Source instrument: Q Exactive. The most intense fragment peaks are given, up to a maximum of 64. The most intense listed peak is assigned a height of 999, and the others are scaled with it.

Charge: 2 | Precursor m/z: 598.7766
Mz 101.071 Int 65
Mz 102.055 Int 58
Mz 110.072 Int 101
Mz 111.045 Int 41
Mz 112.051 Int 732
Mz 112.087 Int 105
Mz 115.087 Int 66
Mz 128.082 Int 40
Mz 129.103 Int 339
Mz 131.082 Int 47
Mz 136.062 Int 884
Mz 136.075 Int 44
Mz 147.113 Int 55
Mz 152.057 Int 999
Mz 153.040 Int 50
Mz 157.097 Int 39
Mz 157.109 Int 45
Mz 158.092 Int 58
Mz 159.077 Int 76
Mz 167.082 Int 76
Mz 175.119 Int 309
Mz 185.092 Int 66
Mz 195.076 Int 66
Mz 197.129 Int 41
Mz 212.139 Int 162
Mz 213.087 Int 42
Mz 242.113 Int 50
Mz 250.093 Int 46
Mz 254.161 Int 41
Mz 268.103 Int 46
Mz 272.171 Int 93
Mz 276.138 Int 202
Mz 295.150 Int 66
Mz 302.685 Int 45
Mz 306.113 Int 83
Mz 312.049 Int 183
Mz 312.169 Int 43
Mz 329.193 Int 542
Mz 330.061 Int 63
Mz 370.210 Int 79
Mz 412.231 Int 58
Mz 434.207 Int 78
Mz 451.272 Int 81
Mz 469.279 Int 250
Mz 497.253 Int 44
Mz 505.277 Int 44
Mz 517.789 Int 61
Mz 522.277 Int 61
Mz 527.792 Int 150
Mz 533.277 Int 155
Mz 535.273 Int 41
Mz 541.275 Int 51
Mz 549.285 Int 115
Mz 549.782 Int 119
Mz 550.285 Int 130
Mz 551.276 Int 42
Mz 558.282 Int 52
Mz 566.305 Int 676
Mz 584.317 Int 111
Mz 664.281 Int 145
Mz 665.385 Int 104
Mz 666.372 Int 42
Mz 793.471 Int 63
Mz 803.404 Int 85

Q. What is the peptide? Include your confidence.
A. SAM[Oxidation]KVPGT[Phospho]PGR
Confidence: 99%
Alternatives: none

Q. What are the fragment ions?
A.
175.119 → y1 +R
329.193 → y3 +PG
664.281 → y6 +PGT[Phospho]
159.077 → b2 +SA
306.113 → b3 +M[Oxidation]
434.207 → b4 +K
533.277 → b5 +V
157.109 → y1-H2O
158.092 → y1-NH3
312.169 → y3-NH3
412.231 → y4-H3PO4
566.305 → y6-H3PO4
793.471 → y8-H3PO4
242.113 → b3-CH4SO
370.210 → b4-CH4SO
469.279 → b5-CH4SO
131.082 → a2
505.277 → a5
112.087 → R-NH3 immonium

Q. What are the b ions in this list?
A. b2, b3, b4 and b5.